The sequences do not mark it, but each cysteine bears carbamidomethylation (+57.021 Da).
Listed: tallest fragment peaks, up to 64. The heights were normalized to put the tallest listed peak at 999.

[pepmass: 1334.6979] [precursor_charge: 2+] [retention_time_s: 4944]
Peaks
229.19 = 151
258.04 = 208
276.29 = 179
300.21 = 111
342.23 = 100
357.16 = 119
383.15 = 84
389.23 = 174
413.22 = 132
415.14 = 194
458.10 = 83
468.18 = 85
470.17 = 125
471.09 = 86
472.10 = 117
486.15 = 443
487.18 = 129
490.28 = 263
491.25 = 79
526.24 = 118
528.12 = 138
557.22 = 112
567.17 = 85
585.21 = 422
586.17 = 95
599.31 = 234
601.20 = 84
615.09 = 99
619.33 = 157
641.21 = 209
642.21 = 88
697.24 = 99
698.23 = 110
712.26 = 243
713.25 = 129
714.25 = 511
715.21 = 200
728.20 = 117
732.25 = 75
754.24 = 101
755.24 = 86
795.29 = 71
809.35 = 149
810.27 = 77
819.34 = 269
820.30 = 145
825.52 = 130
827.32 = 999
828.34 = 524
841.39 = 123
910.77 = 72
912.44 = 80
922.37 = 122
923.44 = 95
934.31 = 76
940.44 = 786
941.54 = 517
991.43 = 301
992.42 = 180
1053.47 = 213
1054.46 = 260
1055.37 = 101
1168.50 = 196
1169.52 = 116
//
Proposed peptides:
1. DIADAVELLIDLADPIGDSLETIEK (high)
Elemental formula: C117H194N26O44; Monoisotopic mass: 2667.3742 Da; Precursor mass error: +2.6 ppm; Intensity explained: 70%; Bond coverage: 17 of 24; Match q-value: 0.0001; Protein match: Gamma-glutamyl phosphate reductase (proA, P39821); Residues: 77-101; Organism: Bacillus subtilis; Neutral mass: 2667.381 Da; Order not fixed by the main ion series: D1-I2, L12-I16, I23-K25
Ion assignments: b2 = 229.19 | y2-H2O = 258.04 | b3 = 300.21 | y3 = 389.23 | b4 = 415.14 | a5 = 458.10 | b5-H2O = 468.18 | b5 = 486.15 | b5 iso1 = 487.18 | y4 = 490.28 | y4 iso1 = 491.25 | a6 = 557.22 | b6-H2O = 567.17 | b6 = 585.21 | b6 iso1 = 586.17 | y5 = 619.33 | b7 = 714.25 | b7 iso1 = 715.21 | y6 = 732.25 | b8-H2O = 809.35 | b8-H2O iso1 = 810.27 | y7 = 819.34 | y7 iso1 = 820.30 | b8 = 827.32 | b8 iso1 = 828.34 | a9 = 912.44 | b9-H2O = 922.37 | y8 = 934.31 | b9 = 940.44 | b9 iso1 = 941.54 | y9 = 991.43 | y9 iso1 = 992.42 | b10 = 1053.47 | b11 = 1168.50 | b11 iso1 = 1169.52

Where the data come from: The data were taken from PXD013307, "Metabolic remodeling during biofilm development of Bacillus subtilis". The sample was taken from Bacillus subtilis subsp. subtilis NCIB 3610 = ATCC 6051 = DSM 10. Experimental condition: strain: NCIB 3610; material: pellicle biofilm cells; time: 28 h. Digestion protease: trypsin. The fragmentation method was HCD. Fragment tolerance: 0.5 m/z.